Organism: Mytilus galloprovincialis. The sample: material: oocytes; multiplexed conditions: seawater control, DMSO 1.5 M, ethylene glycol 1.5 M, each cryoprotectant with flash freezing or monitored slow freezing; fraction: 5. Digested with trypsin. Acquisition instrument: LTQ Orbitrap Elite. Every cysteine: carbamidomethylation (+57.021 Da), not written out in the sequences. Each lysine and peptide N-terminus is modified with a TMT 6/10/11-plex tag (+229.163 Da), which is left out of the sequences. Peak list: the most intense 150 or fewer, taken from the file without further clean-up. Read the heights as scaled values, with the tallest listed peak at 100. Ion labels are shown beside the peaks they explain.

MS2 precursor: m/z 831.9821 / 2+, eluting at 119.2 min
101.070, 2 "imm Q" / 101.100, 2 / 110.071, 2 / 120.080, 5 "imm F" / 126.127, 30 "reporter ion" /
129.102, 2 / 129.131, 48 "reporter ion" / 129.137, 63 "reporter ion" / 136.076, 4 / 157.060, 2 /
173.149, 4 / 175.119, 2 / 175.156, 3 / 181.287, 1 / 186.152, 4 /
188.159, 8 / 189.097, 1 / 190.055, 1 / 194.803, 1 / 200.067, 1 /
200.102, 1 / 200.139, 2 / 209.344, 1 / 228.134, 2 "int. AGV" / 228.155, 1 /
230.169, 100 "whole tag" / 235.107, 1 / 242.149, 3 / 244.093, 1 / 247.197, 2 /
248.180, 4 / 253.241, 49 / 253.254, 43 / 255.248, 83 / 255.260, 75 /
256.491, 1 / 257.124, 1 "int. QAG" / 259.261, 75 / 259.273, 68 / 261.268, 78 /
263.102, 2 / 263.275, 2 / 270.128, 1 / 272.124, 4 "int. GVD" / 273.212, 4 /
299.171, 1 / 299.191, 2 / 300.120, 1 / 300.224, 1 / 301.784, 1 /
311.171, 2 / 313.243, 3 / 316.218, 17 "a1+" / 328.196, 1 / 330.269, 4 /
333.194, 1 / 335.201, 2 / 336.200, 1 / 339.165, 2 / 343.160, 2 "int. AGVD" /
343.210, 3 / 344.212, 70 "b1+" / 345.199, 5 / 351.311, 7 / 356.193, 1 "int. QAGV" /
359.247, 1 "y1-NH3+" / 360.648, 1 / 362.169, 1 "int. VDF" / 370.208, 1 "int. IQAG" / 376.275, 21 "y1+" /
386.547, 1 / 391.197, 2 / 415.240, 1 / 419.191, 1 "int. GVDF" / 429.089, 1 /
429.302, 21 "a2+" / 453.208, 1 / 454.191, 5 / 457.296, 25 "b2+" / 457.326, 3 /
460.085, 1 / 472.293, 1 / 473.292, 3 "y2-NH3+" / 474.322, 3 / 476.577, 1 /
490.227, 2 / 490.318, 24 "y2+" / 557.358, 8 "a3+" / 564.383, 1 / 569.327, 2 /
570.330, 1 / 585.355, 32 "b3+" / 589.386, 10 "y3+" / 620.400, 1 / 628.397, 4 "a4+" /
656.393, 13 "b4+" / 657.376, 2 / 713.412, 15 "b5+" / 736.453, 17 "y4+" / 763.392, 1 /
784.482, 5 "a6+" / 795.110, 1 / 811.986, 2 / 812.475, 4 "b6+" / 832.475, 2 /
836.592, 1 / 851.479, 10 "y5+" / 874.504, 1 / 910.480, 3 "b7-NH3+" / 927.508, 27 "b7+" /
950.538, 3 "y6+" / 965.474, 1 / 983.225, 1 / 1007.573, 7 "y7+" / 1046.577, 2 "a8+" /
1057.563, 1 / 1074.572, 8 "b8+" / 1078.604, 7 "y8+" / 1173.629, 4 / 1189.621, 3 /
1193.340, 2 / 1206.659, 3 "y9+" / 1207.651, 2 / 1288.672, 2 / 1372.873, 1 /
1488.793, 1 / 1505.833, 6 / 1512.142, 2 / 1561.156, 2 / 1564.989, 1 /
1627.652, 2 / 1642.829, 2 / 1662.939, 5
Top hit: NIQAGVDFVNK - near certain, 99%
Monoisotopic mass: 1661.9507 Da; Mass error: -0.6 ppm; Explained intensity: 49%; Bond coverage: 10 of 10; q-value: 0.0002; Protein's organism: Mytilus galloprovincialis; Neutral mass: 1661.950 Da; Order not fixed by the main ion series: none